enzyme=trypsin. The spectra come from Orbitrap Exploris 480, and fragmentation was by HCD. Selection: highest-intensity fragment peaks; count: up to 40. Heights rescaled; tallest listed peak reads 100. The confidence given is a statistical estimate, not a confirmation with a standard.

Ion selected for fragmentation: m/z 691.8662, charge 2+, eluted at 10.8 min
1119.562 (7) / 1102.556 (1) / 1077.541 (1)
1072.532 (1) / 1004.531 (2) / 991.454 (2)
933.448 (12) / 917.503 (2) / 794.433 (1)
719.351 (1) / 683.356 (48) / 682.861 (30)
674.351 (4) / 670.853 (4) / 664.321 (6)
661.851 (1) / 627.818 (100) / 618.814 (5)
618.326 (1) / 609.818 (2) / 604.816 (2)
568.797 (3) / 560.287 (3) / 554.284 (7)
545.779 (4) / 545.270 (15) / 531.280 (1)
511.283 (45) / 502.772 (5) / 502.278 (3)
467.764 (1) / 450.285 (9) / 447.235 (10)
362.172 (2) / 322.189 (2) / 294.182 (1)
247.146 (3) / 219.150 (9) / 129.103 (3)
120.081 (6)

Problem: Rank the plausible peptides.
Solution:
  FVDSGGRVDRFK (99%)

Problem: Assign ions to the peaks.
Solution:
m/z 120.081: imm F
m/z 129.103: y1-H2O
m/z 219.150: a2
m/z 247.146: b2
m/z 294.182: y2
m/z 362.172: b3
m/z 450.285: y3
m/z 467.764: y8^2+
m/z 502.278: y9-H2O^2+
m/z 502.772: y9-NH3^2+
m/z 511.283: y9^2+
m/z 560.287: y10-NH3^2+
m/z 568.797: y10^2+
m/z 609.818: y11-NH3^2+
m/z 618.326: y11^2+
m/z 618.814: b11^2+
m/z 682.861: p-H2O^2+
m/z 683.356: p-NH3^2+
m/z 719.351: b7
m/z 917.503: y8-NH3
m/z 933.448: b9
m/z 1004.531: y9-NH3
m/z 1072.532: b10-NH3
m/z 1119.562: y10-NH3

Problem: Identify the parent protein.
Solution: Large ribosomal subunit protein bL31 (rpmE, A0A8S0W1R1), residues 49 to 60.

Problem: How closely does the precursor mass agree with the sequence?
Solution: The m/z should be 691.8624 in theory, so the error is +5.5 ppm.